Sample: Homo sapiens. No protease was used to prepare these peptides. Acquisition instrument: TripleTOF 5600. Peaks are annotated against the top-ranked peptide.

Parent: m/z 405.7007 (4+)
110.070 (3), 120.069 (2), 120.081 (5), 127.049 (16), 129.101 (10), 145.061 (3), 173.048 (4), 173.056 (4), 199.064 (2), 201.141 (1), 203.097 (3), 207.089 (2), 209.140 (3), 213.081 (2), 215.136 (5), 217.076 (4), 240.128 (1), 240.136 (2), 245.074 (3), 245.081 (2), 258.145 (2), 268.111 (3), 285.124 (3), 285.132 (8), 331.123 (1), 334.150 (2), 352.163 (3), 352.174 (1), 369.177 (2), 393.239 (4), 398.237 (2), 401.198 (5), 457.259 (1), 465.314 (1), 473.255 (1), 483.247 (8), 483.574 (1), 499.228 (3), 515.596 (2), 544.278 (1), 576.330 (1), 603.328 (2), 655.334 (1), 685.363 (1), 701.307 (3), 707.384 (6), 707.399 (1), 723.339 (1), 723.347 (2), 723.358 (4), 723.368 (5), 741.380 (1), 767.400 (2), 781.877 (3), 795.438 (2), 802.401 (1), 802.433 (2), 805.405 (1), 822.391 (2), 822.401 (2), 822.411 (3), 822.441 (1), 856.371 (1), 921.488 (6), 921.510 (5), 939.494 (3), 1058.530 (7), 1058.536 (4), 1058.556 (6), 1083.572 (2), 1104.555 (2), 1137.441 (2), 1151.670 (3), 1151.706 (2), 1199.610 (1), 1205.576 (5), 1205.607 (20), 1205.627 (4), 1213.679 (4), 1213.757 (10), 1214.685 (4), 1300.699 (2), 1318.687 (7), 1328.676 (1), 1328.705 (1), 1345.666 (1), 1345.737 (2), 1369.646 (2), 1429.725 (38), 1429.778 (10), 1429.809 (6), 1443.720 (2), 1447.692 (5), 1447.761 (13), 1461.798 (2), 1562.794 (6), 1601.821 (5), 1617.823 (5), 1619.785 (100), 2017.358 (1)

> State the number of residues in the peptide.
14 amino acid residues.

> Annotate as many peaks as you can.
120.069 -> y1 +T; 576.330 -> y5; 707.384 -> y6 +M; 822.401 -> y7 +D; 921.488 -> y8 +V; 1058.530 -> y9 +H; 1205.607 -> y10 +F; 1318.687 -> y11 +I; 1447.692 -> y12 +E; 483.247 -> y12 3+; 1562.794 -> y13 +D; 781.877 -> y13 2+; 173.056 -> b2 +GD; 805.405 -> y7-NH3; 1300.699 -> y11-H2O; 1429.725 -> y12-H2O; 145.061 -> a2; 401.198 -> p-H2O 4+; 1619.785 -> p; 352.163 -> int. HVD; 499.228 -> int. FHVD; 110.070 -> immonium H; 120.081 -> immonium F; 483.574 -> y12 3+ 13C

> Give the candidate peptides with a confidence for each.
GDEIFHVDMAKKET (confidence 0.99)

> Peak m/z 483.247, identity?
Peak m/z 483.247 -> y12 3+: the last 12 residues (EIFHVDMAKKET), charge 3+.